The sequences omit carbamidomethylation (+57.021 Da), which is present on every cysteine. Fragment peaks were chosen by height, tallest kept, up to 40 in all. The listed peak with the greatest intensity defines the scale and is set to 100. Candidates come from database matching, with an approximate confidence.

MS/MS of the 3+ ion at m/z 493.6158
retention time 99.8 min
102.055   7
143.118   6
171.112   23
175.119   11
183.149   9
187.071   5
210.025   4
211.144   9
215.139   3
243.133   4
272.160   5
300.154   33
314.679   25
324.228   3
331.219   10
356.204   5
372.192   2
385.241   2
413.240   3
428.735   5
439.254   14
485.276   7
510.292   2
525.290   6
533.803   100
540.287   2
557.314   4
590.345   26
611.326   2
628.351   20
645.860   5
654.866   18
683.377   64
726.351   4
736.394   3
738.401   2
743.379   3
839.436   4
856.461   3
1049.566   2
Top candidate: LGELPLLDAPERR, 99%
Modified residues: none | Molecular formula: C65H111N19O20 | Theoretical neutral mass: 1477.8253 Da | Share of listed intensity explained: 97% | Backbone bonds with an ion: 11 of 12 | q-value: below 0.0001 | Protein match: Pyoverdine synthetase D (pvdD, Q9I182) | Organism: Pseudomonas aeruginosa | Measured neutral mass: 1477.826 Da | Residues the ladder does not order: P10-E11
Fragment matches:
ion	m/z
immonium E	102.06
a2	143.12
b2	171.11
y1	175.12
int LP-CO	183.15
int GE	187.07
int LP	211.14
int EL-CO	215.14
int EL	243.13
a3	272.16
b3	300.15
y5^2+	314.68
int LPL	324.23
y2	331.22
y6^2+	372.19
a4	385.24
b4	413.24
y7^2+	428.74
int PLLD	439.25
y8^2+	485.28
b5	510.29
y9-NH3^2+	525.29
y9^2+	533.80
y4-NH3	540.29
y4	557.31
y10^2+	590.35
y5-NH3	611.33
y5	628.35
y11-H2O^2+	645.86
y11^2+	654.87
y12^2+	683.38
y6-NH3	726.35
y6	743.38
y7-NH3	839.44
y7	856.46
y9-NH3	1049.57

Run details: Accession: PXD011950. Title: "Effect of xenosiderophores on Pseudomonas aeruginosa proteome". Species: Pseudomonas aeruginosa PAO1. The proteins had been digested by trypsin. Instrument = Q Exactive.